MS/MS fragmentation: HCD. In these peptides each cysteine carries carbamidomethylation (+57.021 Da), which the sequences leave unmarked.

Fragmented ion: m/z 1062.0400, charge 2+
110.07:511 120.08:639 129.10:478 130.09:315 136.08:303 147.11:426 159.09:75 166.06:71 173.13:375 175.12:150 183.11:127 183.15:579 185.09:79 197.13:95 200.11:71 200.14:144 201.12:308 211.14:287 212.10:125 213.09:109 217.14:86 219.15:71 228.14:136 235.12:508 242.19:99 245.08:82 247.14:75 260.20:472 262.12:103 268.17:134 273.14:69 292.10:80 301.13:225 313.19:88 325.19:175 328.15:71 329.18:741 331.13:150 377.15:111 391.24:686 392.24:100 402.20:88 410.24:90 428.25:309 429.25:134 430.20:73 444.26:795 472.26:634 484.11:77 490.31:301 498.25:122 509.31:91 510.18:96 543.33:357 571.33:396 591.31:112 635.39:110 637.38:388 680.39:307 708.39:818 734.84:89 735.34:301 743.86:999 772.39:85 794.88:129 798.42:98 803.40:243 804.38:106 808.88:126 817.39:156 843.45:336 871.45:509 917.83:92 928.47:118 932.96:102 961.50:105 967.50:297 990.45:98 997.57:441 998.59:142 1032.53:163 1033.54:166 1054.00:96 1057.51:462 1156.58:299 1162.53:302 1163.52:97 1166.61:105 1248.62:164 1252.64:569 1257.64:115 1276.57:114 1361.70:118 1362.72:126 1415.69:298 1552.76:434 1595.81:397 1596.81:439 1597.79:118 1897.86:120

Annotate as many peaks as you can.
y(1)	147.11
y(2)	260.20
y(3)	391.24
y(4)	490.31
y(5)	637.38
y(8)	967.50
y(11)	1252.64
y(12)	1415.69
y(13)	1552.76
b(2)	211.14
b(3)	268.17
b(4)	325.19
b(5)	472.26
b(6)	571.33
b(7)	708.39
b(8)	871.45
b(9)	928.47
b(10)	1057.51
b(11)	1156.58
b(12)	1257.64
b(14)^2	743.86
b(15)^2	817.39
y(1)-H2O	129.10
y(1)-NH3	130.09
y(2)-H2O	242.19
b(14)-H2O^2	734.84
b(14)-NH3^2	735.34
b(15)-NH3^2	808.88
a(2)	183.15
a(5)	444.26
a(6)	543.33
a(7)	680.39
a(8)	843.45
int(VT-CO)	173.13
int(VT-H2O)	183.11
int(VT)	201.12
int(FV-CO)	219.15
int(LGG)	228.14
int(FV)	247.14
int(GGF)	262.12
int(HY-CO)	273.14
int(HY)	301.13
int(TND)	331.13
int(NDF)	377.15
int(VTND)	430.20
imm H	110.07
imm F	120.08
imm Y	136.08

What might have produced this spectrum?
  PLGGFVHYGEVTNDFVMLK (confidence 99%)

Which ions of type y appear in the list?
y1, y2, y3, y4, y5, y8, y11, y12 and y13.